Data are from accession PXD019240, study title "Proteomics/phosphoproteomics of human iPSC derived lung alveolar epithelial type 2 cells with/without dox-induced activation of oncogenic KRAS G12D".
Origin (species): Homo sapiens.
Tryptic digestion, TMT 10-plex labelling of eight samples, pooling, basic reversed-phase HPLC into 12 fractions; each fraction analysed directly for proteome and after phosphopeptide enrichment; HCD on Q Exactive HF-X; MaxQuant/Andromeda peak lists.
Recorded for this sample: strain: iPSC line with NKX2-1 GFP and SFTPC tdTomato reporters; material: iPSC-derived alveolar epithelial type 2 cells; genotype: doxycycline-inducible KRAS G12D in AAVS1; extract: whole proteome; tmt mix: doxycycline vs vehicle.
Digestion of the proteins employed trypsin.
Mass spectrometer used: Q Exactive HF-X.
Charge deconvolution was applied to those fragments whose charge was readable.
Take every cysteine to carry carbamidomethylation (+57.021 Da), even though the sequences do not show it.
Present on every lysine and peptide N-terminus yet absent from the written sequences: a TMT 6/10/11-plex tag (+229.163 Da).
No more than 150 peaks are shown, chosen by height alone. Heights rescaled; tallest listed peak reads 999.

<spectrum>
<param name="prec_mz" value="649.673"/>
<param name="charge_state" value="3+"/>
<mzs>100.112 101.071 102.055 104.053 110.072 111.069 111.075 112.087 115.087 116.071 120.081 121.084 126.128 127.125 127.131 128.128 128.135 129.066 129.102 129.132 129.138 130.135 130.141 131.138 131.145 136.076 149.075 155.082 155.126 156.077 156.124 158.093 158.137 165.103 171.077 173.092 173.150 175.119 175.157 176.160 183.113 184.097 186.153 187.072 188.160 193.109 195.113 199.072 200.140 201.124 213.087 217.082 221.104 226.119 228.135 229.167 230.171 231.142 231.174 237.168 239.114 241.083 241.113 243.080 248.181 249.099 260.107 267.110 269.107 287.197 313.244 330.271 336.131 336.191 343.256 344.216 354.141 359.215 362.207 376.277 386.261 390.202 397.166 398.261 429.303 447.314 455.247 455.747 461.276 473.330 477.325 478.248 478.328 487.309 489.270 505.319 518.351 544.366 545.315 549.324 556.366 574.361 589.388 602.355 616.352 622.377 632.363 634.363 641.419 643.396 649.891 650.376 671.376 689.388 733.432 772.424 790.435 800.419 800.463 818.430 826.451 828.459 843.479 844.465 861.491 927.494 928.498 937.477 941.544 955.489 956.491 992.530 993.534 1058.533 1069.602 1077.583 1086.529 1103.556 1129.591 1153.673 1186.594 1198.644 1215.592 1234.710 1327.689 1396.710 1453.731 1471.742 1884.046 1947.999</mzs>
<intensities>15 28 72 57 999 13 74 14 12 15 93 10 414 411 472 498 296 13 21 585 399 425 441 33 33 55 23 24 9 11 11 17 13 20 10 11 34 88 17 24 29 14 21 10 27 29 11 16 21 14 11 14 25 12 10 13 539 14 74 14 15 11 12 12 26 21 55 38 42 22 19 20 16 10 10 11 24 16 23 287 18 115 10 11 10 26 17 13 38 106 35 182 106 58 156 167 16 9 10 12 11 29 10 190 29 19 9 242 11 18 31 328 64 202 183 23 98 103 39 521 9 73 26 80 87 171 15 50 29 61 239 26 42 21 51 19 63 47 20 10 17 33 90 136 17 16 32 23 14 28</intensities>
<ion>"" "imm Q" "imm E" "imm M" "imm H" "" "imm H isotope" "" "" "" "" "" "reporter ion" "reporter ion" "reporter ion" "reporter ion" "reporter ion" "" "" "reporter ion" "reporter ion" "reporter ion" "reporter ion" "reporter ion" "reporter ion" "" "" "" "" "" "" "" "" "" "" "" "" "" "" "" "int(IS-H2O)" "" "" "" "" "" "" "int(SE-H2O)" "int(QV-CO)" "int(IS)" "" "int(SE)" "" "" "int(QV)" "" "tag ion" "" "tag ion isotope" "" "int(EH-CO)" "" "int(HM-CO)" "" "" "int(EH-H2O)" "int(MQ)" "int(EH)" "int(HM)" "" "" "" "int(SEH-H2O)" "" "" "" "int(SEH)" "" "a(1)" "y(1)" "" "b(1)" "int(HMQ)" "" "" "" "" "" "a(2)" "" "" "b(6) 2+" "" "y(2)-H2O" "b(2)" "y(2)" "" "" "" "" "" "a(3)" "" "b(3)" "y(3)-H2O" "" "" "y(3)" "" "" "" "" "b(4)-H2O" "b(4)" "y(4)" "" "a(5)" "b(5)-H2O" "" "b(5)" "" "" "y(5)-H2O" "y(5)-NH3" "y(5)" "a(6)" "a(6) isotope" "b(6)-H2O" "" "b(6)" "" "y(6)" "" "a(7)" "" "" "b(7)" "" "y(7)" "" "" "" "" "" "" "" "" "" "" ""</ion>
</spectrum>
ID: CVISEHMQVEEK [0.99]
Mods: only the fixed ones
Calculated monoisotopic mass: 1946.0007 Da
Share of listed intensity explained: 78%
Backbone bonds with an ion: 11 of 11
Organism: Homo sapiens